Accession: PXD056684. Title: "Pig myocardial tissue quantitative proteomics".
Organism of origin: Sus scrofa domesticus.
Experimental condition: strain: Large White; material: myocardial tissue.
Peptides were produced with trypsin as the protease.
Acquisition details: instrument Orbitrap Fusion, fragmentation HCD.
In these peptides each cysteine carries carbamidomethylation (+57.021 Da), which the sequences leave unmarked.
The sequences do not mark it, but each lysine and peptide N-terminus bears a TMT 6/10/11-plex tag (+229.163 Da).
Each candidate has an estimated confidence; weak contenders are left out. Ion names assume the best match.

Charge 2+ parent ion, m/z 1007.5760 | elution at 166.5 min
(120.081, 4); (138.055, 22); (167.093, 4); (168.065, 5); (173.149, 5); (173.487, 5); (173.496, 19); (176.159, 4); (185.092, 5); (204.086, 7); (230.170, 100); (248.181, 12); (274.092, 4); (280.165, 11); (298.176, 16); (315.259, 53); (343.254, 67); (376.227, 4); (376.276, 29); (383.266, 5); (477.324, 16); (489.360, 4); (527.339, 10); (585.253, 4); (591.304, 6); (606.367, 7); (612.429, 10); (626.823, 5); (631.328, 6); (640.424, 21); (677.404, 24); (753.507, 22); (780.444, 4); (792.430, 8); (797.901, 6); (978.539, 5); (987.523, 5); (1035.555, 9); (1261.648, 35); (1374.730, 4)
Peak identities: 376.276 is y1 +K, 477.324 is y2 +T, 606.367 is y3 +E, 677.404 is y4 +A, 792.430 is y5 +D, 978.539 is y7 +SV, 1035.555 is y8 +G, 1261.648 is y10 +PE, 631.328 is y10++, 1374.730 is y11 +L, 343.254 is b1 +I, 527.339 is b3 +PS, 640.424 is b4 +L, 753.507 is b5 +L, 315.259 is a1, 612.429 is a4, 185.092 is internal PS, 280.165 is internal PSL-H2O, 298.176 is internal PSL, 585.253 is internal PEGSVD, 230.170 is intact tag
Candidates, best first:
1) IPSLLPEGSVDAETK (99%)
Precursor mass error: -1.3 ppm
Bonds covered: 11 of 14
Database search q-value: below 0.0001
Order not fixed by the main ion series: P2-S3, P6-E7, S9-V10